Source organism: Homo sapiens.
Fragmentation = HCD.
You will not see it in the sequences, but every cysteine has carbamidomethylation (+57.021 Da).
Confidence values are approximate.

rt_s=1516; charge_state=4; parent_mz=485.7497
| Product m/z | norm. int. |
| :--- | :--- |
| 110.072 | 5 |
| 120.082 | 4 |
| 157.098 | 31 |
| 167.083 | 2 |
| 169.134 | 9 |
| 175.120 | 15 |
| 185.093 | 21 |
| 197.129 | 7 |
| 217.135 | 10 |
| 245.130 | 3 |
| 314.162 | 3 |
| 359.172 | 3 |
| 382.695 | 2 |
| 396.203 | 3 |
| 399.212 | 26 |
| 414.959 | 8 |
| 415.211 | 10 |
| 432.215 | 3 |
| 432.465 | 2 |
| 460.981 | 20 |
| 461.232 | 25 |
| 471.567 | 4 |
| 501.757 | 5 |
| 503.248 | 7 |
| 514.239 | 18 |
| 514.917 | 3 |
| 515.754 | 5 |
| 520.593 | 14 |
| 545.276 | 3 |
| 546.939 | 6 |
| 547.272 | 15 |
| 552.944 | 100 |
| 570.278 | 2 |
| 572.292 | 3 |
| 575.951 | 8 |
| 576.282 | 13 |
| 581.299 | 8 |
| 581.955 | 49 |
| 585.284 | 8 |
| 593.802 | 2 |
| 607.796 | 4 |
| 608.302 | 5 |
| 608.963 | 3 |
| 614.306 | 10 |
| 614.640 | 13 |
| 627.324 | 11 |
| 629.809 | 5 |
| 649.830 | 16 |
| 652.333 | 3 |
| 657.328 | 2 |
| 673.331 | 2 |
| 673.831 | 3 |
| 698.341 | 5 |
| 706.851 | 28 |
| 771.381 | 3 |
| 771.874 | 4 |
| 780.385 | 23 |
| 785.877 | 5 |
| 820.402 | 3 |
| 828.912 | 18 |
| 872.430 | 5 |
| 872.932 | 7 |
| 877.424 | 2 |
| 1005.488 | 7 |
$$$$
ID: VPSPFNHRPGSHLDSHR (confidence 99%)
Elemental formula: C84H126N30O24
Calculated mass: 1938.9561 Da
Explained intensity: 84%
Taxon: Homo sapiens
Order taken from the database: P9-S11, S15-H16
Fragment matches: 110.07 [immonium H], 120.08 [immonium F], 157.10 [internal PS-CO], 167.08 [internal PS-H2O], 169.13 [a2+], 175.12 [y1+], 185.09 [internal PS], 197.13 [b2+], 217.14 [internal PF-CO], 245.13 [internal PF], 314.16 [y5++], 359.17 [internal PFN], 382.70 [y6++], 399.21 [y3+], 414.96 [y14++++], 415.21 [y14++++ isotope], 460.98 [y16++++], 461.23 [y16++++ isotope], 471.57 [y12+++], 503.25 [y9++], 514.24 [y4+], 520.59 [y13+++], 552.94 [y14+++], 572.29 [y10-H2O++], 581.30 [y10++], 581.96 [y15+++], 614.31 [y16+++], 614.64 [y16+++ isotope], 627.32 [y5+], 649.83 [y11++], 652.33 [internal PFNHR], 657.33 [b12++], 698.34 [y12-NH3++], 706.85 [y12++], 771.38 [b14++], 771.87 [y13-NH3++], 780.39 [y13++], 820.40 [y14-NH3++], 828.91 [y14++], 872.43 [y15++], 872.93 [y15++ isotope], 1005.49 [y9+]